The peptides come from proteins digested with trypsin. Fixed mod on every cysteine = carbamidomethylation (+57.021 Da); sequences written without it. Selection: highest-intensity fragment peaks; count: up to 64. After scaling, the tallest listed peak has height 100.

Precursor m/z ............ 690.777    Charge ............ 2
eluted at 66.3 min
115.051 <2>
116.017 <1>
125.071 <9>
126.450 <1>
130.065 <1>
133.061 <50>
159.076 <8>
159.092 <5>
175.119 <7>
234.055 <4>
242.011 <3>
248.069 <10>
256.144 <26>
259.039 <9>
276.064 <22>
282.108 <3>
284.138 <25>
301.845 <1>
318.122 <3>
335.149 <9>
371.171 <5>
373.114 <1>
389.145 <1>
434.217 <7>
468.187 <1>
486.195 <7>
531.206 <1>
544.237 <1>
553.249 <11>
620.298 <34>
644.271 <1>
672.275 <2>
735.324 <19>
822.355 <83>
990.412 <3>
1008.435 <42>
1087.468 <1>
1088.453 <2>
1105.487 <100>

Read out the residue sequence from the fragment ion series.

Precursor at m/z 690.777 and 2+, hence neutral mass 1379.539 Da.

y series read C-terminus first; origin at water plus a proton (19.018):
y1 175.119: +156.101 = R
y2 335.149: +160.030 = C(+57.02)
y3 434.217: +99.068 = V
y4 620.298: +186.081 = W
y5 735.324: +115.026 = D
y6 822.355: +87.031 = S
y7 1008.435: +186.080 = W
y8 1105.487: +97.052 = P
Final y -> MH+: 275.06 = a gap that may be C(+57.02) + D (this step gives no order)

Reading from the N-terminal end, the b series starts at a proton (1.007):
b2 276.064: +275.057 = a gap that may be C(+57.02) + D (this step gives no order)
b3 373.114: +97.050 = P

Together the steps give [275.057 Da]PWSDWVCR, with each open stretch written as its mass.

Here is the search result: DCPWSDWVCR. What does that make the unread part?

275.057: DC[Carbamidomethyl], 275.058 by calculation
Calculated mass 1379.539 Da; observed 1379.539 Da.

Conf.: very strong, 99%
Peak identities:
1105.487 → y8
822.355 → y6
1008.435 → y7
620.298 → y4
256.144 → int(PW-CO)
284.138 → int(PW)
276.064 → b2
735.324 → y5
553.249 → y8²⁺
248.069 → a2
335.149 → y2
175.119 → y1
486.195 → int(PWSD)
434.217 → y3
159.092 → imm(W)
371.171 → int(PWS)
318.122 → y2-NH3
672.275 → int(PWSDW)
1088.453 → y8-NH3
1087.468 → y8-H2O
389.145 → int(WSD)
373.114 → b3
544.237 → y8-H2O²⁺